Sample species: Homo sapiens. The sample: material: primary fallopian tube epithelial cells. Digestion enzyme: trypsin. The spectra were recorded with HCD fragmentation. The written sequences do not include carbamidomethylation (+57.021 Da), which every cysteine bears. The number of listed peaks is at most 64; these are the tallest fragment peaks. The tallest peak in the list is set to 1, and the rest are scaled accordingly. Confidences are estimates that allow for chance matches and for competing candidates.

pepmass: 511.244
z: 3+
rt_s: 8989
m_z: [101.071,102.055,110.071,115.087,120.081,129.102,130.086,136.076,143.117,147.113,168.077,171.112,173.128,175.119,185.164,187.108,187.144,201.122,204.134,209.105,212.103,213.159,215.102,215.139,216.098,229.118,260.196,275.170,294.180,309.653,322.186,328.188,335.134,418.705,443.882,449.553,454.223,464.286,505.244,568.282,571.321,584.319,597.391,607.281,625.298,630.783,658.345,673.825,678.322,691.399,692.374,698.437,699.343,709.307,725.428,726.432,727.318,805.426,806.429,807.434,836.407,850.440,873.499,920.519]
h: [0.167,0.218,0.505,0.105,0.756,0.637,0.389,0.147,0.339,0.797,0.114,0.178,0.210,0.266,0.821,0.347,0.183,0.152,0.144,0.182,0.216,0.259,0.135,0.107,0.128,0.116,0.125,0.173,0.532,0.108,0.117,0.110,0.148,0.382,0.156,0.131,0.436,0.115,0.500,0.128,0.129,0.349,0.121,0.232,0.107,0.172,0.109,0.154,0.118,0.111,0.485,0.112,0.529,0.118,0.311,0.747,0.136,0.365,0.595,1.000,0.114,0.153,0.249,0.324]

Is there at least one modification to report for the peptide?
Nope.

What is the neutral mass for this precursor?
1530.710 Da; that is (m/z − 1.00728) times 3.

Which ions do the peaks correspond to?
y1+ +R at 175.119 | y2+ +F at 322.186 | y4+ +YV at 584.319 | y5+ +D at 699.343 | y6+ +H at 836.407 | y6++ at 418.705 | y7++ +A at 454.223 | y9++ +ID at 568.282 | y11++ +PN at 673.825 | y11+++ at 449.553 | b6+ at 625.298 | b2-H2O+ at 168.077 | b6-H2O+ at 607.281 | b7-H2O+ at 678.322 | a1+ at 101.071 | parent-H2O+++ at 505.244 | imm(H) at 110.071 | imm(F) at 120.081 | imm(Y) at 136.076

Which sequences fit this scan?
QGPNIDAHDYVFR
Confidence: fairly high